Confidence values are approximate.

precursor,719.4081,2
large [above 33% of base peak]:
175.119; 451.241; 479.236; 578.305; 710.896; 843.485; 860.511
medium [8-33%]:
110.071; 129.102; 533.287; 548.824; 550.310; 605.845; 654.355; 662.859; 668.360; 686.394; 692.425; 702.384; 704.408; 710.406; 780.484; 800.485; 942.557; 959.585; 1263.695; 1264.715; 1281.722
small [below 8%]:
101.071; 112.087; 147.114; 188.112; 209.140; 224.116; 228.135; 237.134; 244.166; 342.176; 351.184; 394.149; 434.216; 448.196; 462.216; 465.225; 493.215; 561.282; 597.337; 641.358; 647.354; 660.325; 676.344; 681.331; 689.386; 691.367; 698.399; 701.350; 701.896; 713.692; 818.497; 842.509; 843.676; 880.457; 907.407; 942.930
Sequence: INNHVPVSVFRR 0.99
Calculated mass: 1436.8001 Da
Error: +1.1 ppm
Share of listed intensity explained: 70%
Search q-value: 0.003
Protein: Peptidase S1 and S6 chymotrypsin/Hap (Amuc_0176, B2ULX6)
Taxon: Akkermansia muciniphila
Observed mass: 1436.802 Da
Annotation: imm. H (110.071), imm. R-NH3 (112.087), y1 (175.119), internal-HV-CO (209.140), b2 (228.135), internal-HV (237.134), b3 (342.176), a4 (451.241), b4 (479.236), y9++ (548.824), a5 (550.310), b5-NH3 (561.282), b5 (578.305), y10-NH3++ (597.337), y10++ (605.845), y11-NH3++ (654.355), y11++ (662.859), internal-PVSVFR (686.394), parent-H2O++ (710.406), parent-NH3++ (710.896), y7-NH3 (843.485), y7 (860.511), y8-NH3 (942.557), y8 (959.585), b11 (1263.695)

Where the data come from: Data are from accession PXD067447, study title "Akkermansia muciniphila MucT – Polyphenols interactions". The material is from Akkermansia muciniphila ATCC BAA-835. Recorded for this sample: strain: MucT (ATCC BAA-835); material: cells; medium: basal medium; treatment: vehicle control; time: 12 h. The enzyme used for digestion was trypsin. Note that the data were acquired on Orbitrap Exploris 480 with HCD fragmentation.